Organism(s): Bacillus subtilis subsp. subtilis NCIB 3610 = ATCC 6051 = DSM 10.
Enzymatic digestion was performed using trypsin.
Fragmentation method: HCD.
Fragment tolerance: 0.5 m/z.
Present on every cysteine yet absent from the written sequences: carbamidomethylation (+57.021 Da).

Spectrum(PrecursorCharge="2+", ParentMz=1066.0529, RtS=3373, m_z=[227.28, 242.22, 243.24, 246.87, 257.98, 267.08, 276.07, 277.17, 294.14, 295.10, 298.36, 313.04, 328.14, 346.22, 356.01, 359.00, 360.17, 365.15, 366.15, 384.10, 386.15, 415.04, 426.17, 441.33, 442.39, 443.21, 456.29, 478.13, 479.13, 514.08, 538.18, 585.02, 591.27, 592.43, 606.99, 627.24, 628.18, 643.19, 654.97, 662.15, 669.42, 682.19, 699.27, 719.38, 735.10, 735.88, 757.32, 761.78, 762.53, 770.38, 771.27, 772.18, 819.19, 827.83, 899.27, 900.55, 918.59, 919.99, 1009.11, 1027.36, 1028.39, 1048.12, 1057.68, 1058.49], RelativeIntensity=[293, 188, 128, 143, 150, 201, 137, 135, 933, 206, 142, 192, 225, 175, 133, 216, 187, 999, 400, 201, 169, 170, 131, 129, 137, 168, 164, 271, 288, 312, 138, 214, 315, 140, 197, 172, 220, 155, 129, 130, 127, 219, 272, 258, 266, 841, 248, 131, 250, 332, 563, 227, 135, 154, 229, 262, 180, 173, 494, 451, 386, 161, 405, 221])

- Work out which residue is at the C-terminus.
  K, that is, lysine.

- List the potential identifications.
  DREINAAEQWAQGALIAFK
How sure: confident, 99%

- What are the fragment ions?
  365.15 y3; 294.14 y2; 1027.36 b9; 770.38 b7; 591.27 y5; 514.08 b4; 699.27 b6; 478.13 y4; 719.38 y7; 899.27 b8; 628.18 b5; 682.19 b6-17; 384.10 b3-17; 918.59 y9; 592.43 y5 isotope; 276.07 y2-18